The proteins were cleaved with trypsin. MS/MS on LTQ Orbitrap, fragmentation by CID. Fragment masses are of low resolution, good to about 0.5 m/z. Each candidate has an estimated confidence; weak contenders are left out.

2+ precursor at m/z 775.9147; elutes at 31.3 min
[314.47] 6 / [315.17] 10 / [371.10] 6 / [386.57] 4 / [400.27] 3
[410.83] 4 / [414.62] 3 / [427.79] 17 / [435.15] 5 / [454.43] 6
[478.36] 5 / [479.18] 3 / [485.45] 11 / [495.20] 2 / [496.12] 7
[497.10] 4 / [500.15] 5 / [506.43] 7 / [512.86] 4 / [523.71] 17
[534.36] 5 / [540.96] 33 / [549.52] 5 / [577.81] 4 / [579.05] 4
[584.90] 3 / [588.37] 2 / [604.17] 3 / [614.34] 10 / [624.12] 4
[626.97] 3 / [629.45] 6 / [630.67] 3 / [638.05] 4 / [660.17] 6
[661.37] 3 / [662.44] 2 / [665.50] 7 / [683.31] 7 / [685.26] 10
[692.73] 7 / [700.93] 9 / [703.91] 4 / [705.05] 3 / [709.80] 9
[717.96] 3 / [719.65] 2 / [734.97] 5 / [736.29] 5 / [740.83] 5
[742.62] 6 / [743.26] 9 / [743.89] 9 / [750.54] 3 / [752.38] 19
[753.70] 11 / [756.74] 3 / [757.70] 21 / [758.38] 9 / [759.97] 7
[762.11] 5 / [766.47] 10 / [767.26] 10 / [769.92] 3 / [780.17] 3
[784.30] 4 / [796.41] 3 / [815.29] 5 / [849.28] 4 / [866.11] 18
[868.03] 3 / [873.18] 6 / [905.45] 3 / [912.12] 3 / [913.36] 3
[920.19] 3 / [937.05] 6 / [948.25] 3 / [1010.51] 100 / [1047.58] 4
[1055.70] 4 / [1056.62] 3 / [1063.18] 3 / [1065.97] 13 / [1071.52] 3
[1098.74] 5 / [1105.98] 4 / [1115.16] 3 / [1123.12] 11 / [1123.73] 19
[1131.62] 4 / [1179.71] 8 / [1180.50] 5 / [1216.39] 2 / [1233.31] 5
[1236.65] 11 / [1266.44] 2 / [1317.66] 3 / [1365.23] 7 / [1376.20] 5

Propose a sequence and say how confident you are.
NAEILPEVAENPVR, probability 0.99

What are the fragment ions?
315.17 is b3; 371.10 is y3; 485.45 is y4; 540.96 is b5; 614.34 is y5; 685.26 is y6; 709.80 is y13-H2O^2; 784.30 is y7; 849.28 is b8-NH3; 913.36 is y8; 1010.51 is y9; 1123.73 is y10; 1236.65 is y11